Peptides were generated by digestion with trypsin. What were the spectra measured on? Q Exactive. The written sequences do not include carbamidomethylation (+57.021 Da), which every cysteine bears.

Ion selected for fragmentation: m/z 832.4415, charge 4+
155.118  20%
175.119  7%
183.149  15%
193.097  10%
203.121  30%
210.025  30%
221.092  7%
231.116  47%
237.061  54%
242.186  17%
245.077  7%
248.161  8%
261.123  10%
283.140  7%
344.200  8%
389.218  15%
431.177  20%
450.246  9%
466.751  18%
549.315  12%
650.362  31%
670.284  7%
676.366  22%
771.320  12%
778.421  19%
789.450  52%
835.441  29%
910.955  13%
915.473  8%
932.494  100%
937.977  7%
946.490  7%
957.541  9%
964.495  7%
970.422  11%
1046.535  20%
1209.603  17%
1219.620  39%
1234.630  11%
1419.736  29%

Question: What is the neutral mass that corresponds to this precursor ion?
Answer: It is 3325.737 Da, since (m/z − 1.00728) × 4 gives that value.

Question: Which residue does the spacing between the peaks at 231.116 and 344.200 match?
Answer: The residue matching the gap of 113.084 is leucine or isoleucine (L/I), residue mass 113.084.

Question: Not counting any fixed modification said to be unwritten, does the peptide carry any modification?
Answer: No modifications to list.

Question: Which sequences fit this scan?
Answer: VMIKPYKPMTFVQTDKPIYNPGQTVQFR, 0.99

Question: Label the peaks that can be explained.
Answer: 932.494 (y8+) | 231.116 (b2+) | 650.362 (y5+) | 203.121 (a2+) | 835.441 (y7+) | 1419.736 (y12+) | 1046.535 (y9+) | 778.421 (y6+) | 466.751 (y8++) | 1209.603 (y10+) | 242.186 (internal IK) | 389.218 (internal KPY) | 549.315 (y4+) | 261.123 (internal PY) | 450.246 (y3+) | 344.200 (b3+) | 915.473 (y8-NH3+) | 175.119 (y1+) | 946.490 (y16++) | 937.977 (y16-NH3++) | 283.140 (internal PGQ)

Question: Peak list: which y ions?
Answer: y1, y3, y4, y5, y6, y7, y8, y9, y10, y12 and y16.

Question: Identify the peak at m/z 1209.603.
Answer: That's y10+ at m/z 1209.603, in other words the last 10 residues (YNPGQTVQFR), charge 1+.

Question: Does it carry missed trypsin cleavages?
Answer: None were missed.